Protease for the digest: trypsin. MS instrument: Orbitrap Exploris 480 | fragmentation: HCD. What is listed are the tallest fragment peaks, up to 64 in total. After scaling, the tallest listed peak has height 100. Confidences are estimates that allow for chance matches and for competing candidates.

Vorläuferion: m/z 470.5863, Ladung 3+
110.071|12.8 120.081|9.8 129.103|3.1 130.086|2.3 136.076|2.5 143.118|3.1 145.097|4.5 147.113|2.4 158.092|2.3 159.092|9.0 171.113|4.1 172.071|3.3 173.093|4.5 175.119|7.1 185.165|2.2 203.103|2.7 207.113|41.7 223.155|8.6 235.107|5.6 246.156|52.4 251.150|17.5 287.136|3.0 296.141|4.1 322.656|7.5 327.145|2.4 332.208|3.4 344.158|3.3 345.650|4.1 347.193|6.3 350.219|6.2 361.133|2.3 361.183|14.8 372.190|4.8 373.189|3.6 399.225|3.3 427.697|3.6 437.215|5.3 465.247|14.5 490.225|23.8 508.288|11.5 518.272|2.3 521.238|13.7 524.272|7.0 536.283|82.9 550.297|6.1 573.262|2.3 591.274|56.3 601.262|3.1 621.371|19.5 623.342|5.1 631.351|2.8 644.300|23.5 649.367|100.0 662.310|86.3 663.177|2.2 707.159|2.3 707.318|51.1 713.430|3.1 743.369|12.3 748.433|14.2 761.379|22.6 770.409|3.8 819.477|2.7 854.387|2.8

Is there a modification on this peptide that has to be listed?
Modifications to report: none.

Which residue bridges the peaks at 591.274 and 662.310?
Gap of 71.036 observed, consistent with residue mass 71.037 for alanine (A).

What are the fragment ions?
y1 (175.119), y2 (246.156), y3 (361.183), y4 (490.225), y5 (591.274), y5 2+ (296.141), y6 (662.310), y7 (761.379), b2 (251.150), b3 (350.219), b4 (465.247), b5 (536.283), b6 (649.367), b7 (748.433), b8 (819.477), y1-NH3 (158.092), y3-NH3 (344.158), y5-H2O (573.262), y5-H2O 2+ (287.136), y6-H2O (644.300), y6-H2O 2+ (322.656), y7-H2O (743.369), y7-H2O 2+ (372.190), b3-H2O (332.208), b5-H2O (518.272), b6-H2O (631.351), a2 (223.155), a5 (508.288), a6 (621.371), internal VA-CO (143.118), internal AT-CO (145.097), internal VA (171.113), internal AT (173.093), internal LVDA (399.225), imm(H) (110.071)

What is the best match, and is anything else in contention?
HLVDALVATEDAR - 0.99

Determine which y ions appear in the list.
y1, y2, y3, y4, y5, y6 and y7.

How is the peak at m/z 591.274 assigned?
m/z 591.274 is due to y5, that is, the last 5 residues (TEDAR), charge 1+.

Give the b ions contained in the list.
b2, b3, b4, b5, b6, b7 and b8.

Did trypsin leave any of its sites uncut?
No missed cleavages.